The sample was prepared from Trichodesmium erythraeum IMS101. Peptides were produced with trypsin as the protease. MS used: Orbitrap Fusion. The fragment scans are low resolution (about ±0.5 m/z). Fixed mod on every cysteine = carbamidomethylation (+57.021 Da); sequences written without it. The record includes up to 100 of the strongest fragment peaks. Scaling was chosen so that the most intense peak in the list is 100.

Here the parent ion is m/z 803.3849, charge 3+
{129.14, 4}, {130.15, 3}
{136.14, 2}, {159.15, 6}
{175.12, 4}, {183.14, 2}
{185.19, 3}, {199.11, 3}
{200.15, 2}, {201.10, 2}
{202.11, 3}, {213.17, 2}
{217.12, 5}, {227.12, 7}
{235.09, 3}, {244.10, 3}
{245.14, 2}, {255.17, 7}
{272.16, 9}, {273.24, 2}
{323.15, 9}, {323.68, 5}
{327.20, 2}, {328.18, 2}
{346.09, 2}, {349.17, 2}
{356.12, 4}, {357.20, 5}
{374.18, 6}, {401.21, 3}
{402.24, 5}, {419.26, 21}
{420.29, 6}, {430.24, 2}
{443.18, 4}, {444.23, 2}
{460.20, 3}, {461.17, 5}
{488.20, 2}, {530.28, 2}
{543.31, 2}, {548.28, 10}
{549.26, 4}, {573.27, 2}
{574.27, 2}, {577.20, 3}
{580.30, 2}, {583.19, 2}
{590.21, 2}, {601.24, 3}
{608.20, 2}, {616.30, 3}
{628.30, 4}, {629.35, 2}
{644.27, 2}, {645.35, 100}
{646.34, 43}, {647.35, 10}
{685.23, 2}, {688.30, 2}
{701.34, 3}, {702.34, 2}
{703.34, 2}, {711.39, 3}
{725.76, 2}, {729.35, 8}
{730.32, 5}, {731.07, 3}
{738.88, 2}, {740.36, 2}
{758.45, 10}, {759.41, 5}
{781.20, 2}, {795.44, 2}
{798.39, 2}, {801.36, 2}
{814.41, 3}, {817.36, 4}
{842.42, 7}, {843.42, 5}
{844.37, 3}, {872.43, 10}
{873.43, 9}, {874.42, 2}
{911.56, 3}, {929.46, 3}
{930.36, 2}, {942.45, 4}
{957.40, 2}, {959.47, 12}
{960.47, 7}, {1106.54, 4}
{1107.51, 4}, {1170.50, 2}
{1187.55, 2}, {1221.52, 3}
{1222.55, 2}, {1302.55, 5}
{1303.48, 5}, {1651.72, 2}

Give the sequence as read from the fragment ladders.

The precursor, m/z 803.3849 with charge state 3+, has neutral mass 2407.133 Da.

Start at 19.018 (water plus a proton) and follow the y series from the C-terminus:
y1 175.12: +156.10 = R
y2 272.16: +97.04 = P
y3 419.26: +147.10 = F
y4 548.28: +129.02 = E
y5 645.35: +97.07 = P
y6 758.45: +113.10 = L/I
y7 872.43: +113.98 = N
y8 959.47: +87.04 = S
y9 1106.54: +147.07 = F
y10 1221.52: +114.98 = D
Delta (MH+ - last y): 1186.62 = a stretch of undetermined residues

From the N-terminus, the b series, with one proton (1.007) as its origin:
b ion 357.20: +356.19 = a stretch of undetermined residues
b ion 543.31: +186.11 = possibly W, or A + D, or E + G, or S + V (order not shown)
b ion 729.35: +186.04 = W
b ion 842.42: +113.07 = L/I
b ion 929.46: +87.04 = S
b ion 1187.55: +258.09 = a mass that would fit E + E
b ion 1302.55: +115.00 = D

Result: [356.19 Da][186.11 Da]WLS[258.09 Da]DFSNLPEFPR, incomplete where a mass is shown. Each L may be isoleucine.

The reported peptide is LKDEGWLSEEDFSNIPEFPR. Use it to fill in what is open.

Gap 356.19 -> LKD (356.206)
Gap 186.11 -> EG (186.064)
Gap 258.09 -> EE (258.085)
Its calculated mass is 2407.133 Da, and the precursor gives 2407.133.

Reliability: high, 99%
Fragment annotation: 159.15 -> imm. W, 175.12 -> y1, 255.17 -> y2-NH3, 272.16 -> y2, 323.15 -> y5 2+, 357.20 -> b3, 401.21 -> y3-H2O, 402.24 -> y3-NH3, 419.26 -> y3, 420.29 -> y3 M+1, 543.31 -> b5, 548.28 -> y4, 549.26 -> y4 M+1, 628.30 -> y5-NH3, 629.35 -> y5-NH3 M+1, 645.35 -> y5, 646.34 -> y5 M+1, 711.39 -> b6-H2O, 729.35 -> b6, 758.45 -> y6, 759.41 -> y6 M+1, 842.42 -> b7, 843.42 -> b7 M+1, 872.43 -> y7, 911.56 -> b8-H2O, 929.46 -> b8, 930.36 -> b8 M+1, 942.45 -> y8-NH3, 959.47 -> y8, 960.47 -> y8 M+1, 1106.54 -> y9, 1170.50 -> b10-NH3, 1187.55 -> b10, 1221.52 -> y10, 1222.55 -> y10 M+1, 1302.55 -> b11